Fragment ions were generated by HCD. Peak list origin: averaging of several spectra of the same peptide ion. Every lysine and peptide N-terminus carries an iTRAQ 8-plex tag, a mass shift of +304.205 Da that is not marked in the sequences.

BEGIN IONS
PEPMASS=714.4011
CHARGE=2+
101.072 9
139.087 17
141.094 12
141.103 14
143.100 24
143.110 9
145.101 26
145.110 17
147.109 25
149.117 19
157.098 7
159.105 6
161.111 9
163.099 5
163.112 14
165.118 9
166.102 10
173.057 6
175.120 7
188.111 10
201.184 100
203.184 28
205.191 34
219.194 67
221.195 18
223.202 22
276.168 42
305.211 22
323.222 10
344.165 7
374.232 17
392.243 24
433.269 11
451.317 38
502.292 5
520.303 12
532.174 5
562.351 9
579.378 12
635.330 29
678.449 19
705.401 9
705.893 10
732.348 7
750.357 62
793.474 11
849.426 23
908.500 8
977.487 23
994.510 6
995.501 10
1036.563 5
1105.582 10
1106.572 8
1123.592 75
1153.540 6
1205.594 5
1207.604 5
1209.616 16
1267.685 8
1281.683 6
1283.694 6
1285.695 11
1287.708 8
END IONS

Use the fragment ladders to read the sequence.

Given a precursor m/z of 714.4011 and a charge of 2+, the neutral mass equals 1426.788 Da.

Here is the y series, read from the C-terminus and starting from water plus a proton (19.018):
y1 451.317: +432.299 = K(+304.21)
y2 579.378: +128.061 = Q
y3 678.449: +99.071 = V
y4 793.474: +115.025 = D
y5 908.500: +115.026 = D
y6 1036.563: +128.063 = Q
Mass difference, last y ion to MH+: 391.23 = S with the terminal +304.21

The b-ion series, read from the N-terminus, with a start of 1.007 (one proton):
b1 392.243: +391.236 = S with the terminal +304.21
b2 520.303: +128.060 = Q
b3 635.330: +115.027 = D
b4 750.357: +115.027 = D
b5 849.426: +99.069 = V
b6 977.487: +128.061 = Q
Delta (MH+ - H2O - last b): 432.30 = K(+304.21)

Calculated mass 1426.788 Da; matched peptide SQDDVQK.

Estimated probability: 99%
Peaks accounted for: b4 750.357, y1 451.317, b3 635.330, b1 392.243, b6 977.487, b5 849.426, intact tag 305.211, y3 678.449, b2 520.303, y2 579.378, y4 793.474, precursor-NH3^2 705.893, y2-NH3 562.351, immonium Q 101.072, precursor-H2O^2 705.401, y5 908.500, b4-H2O 732.348, y6 1036.563, b2-H2O 502.292